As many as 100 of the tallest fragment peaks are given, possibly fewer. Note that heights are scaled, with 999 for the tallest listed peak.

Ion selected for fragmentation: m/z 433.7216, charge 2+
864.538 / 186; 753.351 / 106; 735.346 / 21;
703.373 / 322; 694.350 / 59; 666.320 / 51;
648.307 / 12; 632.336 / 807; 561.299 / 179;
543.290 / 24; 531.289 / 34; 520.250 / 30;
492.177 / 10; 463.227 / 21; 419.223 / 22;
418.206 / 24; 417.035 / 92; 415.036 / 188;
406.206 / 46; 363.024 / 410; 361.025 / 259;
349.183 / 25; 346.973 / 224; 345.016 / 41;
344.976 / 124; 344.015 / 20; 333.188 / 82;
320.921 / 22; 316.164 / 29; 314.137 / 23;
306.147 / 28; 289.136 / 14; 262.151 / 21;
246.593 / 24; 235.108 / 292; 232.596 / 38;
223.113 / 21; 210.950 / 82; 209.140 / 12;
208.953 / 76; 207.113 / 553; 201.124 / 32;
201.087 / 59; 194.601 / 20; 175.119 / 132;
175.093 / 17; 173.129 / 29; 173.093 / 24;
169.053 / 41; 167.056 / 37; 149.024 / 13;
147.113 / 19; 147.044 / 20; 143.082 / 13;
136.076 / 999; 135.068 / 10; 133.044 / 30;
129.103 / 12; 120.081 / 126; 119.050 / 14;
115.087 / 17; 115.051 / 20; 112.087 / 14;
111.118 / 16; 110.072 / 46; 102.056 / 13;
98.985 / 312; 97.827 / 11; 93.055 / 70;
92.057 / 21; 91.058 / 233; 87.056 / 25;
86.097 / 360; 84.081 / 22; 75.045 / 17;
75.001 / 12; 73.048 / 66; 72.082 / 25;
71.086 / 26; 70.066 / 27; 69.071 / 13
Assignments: 136.076 Y immonium, 632.336 y6, 207.113 a2, 703.373 y7, 235.108 b2, 561.299 y5, 175.119 y1, 333.188 y3, 201.087 AE internal, 316.164 y3-NH3, 306.147 b3, 72.082 V immonium, 173.093 AE-CO internal, 543.290 y5-H2O, 115.087 AA-CO internal, 112.087 R-NH3 immonium, 102.056 E immonium, 143.082 AA internal
Leading candidate: YAAEVSAR
Confidence: very likely
Other possibilities: YAAGETVR, long shot
The evidence is split between these peptides.
Formula: C37H59N11O13; Theoretical neutral mass: 865.4294 Da; Mass error: -0.8 ppm; Intensity explained: 47%; Observed mass: 865.429 Da

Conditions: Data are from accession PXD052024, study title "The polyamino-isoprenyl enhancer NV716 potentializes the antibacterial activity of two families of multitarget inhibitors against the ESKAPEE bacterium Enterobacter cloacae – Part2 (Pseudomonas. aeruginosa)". The sample material stems from Pseudomonas aeruginosa BWHPSA046. Conditions of this sample: strain: PAO1; material: total cell lysate; extract: streptavidin enrichment of desthiobiotin-clicked proteins. Protein cleavage by trypsin. Instrument for these spectra: Q Exactive Plus. Fragments with a clear isotope pattern were recalculated as singly charged ions.